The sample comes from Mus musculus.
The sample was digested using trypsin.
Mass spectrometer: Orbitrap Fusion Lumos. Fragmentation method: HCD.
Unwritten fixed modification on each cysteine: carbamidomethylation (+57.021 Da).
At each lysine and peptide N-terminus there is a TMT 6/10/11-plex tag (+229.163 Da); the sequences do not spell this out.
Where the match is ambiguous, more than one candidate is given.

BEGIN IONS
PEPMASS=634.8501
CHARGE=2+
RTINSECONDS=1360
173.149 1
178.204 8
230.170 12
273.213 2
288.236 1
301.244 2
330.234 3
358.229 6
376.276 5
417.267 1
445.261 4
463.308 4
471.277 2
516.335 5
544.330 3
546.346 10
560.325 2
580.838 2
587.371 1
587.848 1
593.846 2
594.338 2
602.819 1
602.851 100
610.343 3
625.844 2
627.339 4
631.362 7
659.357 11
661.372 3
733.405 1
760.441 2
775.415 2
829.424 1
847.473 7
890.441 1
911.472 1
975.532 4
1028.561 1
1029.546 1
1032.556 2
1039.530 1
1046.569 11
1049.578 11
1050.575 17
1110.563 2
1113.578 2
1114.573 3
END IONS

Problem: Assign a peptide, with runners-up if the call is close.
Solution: QSVDM[Oxidation]SK (0.99)

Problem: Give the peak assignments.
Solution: 230.170 -> whole tag, 330.234 -> a1, 358.229 -> b1, 376.276 -> y1, 417.267 -> a2, 445.261 -> b2, 463.308 -> y2, 516.335 -> a3, 544.330 -> b3, 546.346 -> y3-CH4SO, 602.851 -> p-CH4SO²⁺, 610.343 -> y3, 625.844 -> p-H2O²⁺, 631.362 -> a4, 659.357 -> b4, 661.372 -> y4-CH4SO, 760.441 -> y5-CH4SO, 829.424 -> b6-CH4SO, 847.473 -> y6-CH4SO, 911.472 -> y6